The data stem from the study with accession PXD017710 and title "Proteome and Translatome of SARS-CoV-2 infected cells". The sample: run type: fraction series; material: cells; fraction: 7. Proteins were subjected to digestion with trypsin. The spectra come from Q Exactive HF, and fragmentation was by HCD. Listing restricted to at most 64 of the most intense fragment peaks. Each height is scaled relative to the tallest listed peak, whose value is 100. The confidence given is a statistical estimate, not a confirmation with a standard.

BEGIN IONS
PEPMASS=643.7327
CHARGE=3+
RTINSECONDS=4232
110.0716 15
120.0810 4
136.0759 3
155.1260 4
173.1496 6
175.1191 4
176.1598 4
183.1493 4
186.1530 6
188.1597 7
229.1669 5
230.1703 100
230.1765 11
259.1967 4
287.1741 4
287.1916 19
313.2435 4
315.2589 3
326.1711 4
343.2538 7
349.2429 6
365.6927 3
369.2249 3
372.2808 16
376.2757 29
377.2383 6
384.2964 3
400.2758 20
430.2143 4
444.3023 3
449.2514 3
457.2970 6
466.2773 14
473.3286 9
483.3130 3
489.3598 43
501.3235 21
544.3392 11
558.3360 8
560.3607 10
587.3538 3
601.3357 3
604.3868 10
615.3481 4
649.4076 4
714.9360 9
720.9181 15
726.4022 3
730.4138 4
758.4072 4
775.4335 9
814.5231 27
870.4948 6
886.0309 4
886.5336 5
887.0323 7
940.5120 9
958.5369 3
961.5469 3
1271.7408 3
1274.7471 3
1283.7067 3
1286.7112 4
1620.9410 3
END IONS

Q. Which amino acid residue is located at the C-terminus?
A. K, that is, lysine.

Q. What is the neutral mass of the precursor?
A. Applying (m/z − 1.00728) × 3 yields 1928.176 Da.

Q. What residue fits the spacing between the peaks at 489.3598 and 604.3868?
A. Spacing 115.0270 -> aspartate (D), residue mass 115.0269.

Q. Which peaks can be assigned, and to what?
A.
376.2757 → y1 +K[TMT6plex]
489.3598 → y2 +I
604.3868 → y3 +D
814.5231 → y5 +PI
714.9360 → y8^2 +PC[Carbamidomethyl]K[TMT6plex]
287.1916 → b1 +[TMT6plex]-G
400.2758 → b2 +I
501.3235 → b3 +T
758.4072 → b5 +PC[Carbamidomethyl]
558.3360 → b6^2 +K[TMT6plex]
720.9181 → b9^2 +PID
483.3130 → b3-H2O
259.1967 → a1
372.2808 → a2
473.3286 → a3
730.4138 → a5
326.1711 → internal-PID
615.3481 → internal-PC[Carbamidomethyl]K[TMT6plex]
940.5120 → internal-PC[Carbamidomethyl]K[TMT6plex]PID
230.1703 → cleaved tag

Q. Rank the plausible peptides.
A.
#1 [TMT6plex]-GITPC[Carbamidomethyl]K[TMT6plex]PIDIK[TMT6plex], probability 0.99

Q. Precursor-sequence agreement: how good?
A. The calculated m/z comes out at 643.7319, for an error of +1.3 ppm.